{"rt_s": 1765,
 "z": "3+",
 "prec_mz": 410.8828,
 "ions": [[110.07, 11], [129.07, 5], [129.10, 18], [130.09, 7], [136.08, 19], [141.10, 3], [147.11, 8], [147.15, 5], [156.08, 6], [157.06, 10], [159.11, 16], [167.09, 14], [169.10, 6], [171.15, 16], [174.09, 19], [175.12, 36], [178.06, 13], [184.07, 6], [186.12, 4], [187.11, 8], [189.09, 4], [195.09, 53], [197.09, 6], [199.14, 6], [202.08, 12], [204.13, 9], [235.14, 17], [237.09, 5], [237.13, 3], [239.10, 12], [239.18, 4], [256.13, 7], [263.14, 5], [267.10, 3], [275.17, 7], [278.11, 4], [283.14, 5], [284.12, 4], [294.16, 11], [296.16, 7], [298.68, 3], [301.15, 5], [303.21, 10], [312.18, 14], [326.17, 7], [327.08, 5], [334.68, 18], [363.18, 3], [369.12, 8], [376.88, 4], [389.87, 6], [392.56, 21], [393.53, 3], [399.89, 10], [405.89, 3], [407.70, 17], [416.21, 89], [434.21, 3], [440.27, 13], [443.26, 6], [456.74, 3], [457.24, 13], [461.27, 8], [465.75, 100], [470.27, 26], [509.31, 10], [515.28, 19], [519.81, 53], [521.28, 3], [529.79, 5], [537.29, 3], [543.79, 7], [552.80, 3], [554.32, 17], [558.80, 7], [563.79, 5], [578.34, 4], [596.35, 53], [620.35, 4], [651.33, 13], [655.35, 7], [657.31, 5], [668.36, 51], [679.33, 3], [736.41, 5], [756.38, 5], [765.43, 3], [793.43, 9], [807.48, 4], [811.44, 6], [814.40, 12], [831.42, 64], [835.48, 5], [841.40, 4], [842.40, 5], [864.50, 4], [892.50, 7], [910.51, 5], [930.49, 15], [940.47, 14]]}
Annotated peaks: y7 2+ at 465.75 | y6 2+ at 416.21 | y6 at 831.42 | y5 at 668.36 | y1 at 175.12 | a2 at 174.09 | imm. Y at 136.08 | y8 2+ at 515.28 | y5 2+ at 334.68 | y4 at 554.32 | y6-NH3 2+ at 407.70 | int. VY-CO at 235.14 | int. SV-CO at 159.11 | int. VV-CO at 171.15 | y7 at 930.49 | y7-NH3 2+ at 457.24 | y5-NH3 at 651.33 | y3 at 440.27 | b2 at 202.08 | y6-NH3 at 814.40 | imm. H at 110.07 | y2 at 303.21 | int. SV at 187.11 | y5-NH3 2+ at 326.17 | y9 2+ at 558.80 | b2-H2O at 184.07 | int. VV at 199.14 | int. SV-H2O at 169.10 | b3-H2O at 283.14 | b3 at 301.15 | int. VY at 263.14 | b3-NH3 at 284.12 | int. YN at 278.11 | y4-NH3 at 537.29
Putative peptide: NSVVYNNHKR
Est. probability: 99%
PTMs: none
Precursor error: +0.0 ppm
Share of listed intensity explained: 53%
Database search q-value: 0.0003
Observed mass: 1229.627 Da
Residues whose order the peaks leave open: none

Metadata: Species of origin: Saccharomyces cerevisiae. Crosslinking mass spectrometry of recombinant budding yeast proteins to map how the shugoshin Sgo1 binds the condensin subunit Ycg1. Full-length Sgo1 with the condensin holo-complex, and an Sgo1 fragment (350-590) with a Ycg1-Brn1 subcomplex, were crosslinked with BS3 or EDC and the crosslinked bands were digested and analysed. Sample conditions: material: recombinant full-length Sgo1 with condensin holo-complex; treatment: BS3 crosslinking; extract: gel band, GluC then trypsin digest. The proteins had been digested by trypsin. Mass spectrometer used: Orbitrap Fusion Lumos.